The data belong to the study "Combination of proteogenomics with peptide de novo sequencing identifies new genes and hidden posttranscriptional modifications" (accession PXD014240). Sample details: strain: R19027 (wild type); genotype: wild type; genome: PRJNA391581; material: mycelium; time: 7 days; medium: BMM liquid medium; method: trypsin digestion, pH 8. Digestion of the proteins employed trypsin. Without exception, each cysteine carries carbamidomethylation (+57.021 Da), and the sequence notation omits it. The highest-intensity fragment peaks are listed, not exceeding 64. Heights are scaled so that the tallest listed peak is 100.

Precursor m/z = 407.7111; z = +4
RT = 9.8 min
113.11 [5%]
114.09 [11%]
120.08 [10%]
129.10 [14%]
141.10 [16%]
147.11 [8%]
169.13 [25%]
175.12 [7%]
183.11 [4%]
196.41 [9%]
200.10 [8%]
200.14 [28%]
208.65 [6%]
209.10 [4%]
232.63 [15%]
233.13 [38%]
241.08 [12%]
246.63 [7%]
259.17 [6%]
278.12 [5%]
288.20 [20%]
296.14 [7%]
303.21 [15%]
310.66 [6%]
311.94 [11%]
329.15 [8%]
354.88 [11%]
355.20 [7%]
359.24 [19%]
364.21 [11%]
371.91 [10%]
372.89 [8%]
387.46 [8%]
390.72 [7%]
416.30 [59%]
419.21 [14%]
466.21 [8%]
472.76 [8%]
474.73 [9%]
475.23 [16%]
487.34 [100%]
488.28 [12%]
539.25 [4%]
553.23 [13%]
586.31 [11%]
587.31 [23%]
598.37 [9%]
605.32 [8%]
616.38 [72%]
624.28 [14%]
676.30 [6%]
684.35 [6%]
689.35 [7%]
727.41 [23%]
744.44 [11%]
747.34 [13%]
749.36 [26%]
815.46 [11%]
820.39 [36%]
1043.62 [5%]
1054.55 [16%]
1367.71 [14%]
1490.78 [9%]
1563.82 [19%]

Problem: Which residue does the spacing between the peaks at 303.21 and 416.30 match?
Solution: The spacing of 113.09 matches leucine or isoleucine (L/I), whose residue mass is 113.08.

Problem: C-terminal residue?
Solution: The residue is lysine (K).

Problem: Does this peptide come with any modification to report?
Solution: Yes. Reportable: oxidation on M1.

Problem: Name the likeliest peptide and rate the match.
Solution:
  M(ox)ISAHQEAQEALRK (almost certain)

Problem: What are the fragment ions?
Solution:
m/z 129.10: y1-H2O
m/z 147.11: y1
m/z 200.10: int. AQ
m/z 200.14: y3-NH3++
m/z 208.65: y3++
m/z 209.10: int. AH
m/z 233.13: a2
m/z 278.12: int. SAH-H2O
m/z 296.14: int. SAH
m/z 303.21: y2
m/z 329.15: int. QEA
m/z 355.20: b4-CH4SO
m/z 364.21: y6-NH3++
m/z 416.30: y3
m/z 472.76: y8++
m/z 487.34: y4
m/z 598.37: y5-H2O
m/z 605.32: y10++
m/z 616.38: y5
m/z 684.35: y12++
m/z 727.41: y6-NH3
m/z 744.44: y6
m/z 749.36: b7-CH4SO
m/z 820.39: b8-CH4SO
m/z 1367.71: y12

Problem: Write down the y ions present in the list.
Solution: y1, y2, y3, y4, y5, y6, y8, y10 and y12.